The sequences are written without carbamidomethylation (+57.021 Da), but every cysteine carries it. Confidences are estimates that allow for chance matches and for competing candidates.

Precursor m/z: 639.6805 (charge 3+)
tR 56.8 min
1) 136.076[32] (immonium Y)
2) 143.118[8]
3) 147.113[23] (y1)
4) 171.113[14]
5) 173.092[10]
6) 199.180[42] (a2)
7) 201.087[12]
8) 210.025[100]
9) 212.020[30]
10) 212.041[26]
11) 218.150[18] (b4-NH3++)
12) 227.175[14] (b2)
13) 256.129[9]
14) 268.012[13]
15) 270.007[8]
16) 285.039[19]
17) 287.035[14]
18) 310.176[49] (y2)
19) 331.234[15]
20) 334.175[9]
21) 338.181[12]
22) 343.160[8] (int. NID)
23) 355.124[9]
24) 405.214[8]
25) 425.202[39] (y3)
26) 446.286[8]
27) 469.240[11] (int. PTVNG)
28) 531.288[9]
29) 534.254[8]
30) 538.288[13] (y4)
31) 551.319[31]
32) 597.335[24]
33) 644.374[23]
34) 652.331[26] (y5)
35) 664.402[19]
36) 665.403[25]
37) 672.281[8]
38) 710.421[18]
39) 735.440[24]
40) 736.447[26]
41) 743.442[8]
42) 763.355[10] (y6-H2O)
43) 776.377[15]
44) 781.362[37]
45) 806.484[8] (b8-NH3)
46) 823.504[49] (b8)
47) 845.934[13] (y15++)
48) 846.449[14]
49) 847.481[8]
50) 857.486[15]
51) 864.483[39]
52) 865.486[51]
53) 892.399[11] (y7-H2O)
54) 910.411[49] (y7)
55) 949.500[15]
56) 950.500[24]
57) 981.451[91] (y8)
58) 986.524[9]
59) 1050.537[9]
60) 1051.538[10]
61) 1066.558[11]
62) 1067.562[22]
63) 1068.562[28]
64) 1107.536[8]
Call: IIKPTVNGLAEENIDYK (99%)
Elemental formula: C86H141N21O28
Mass error: -3.0 ppm
Share of listed intensity explained: 37%
Bonds covered: 9 of 16
Source protein: Phosphoribosylamine--glycine ligase (purD, D8DT95)
Position in protein: 254-270
Species: Segatella baroniae
Precursor neutral mass: 1916.020 Da
Order not fixed by the main ion series: K3-G8

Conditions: Sample origin: Segatella baroniae B14. Digested with trypsin. Spectra were recorded on Q Exactive HF using HCD fragmentation.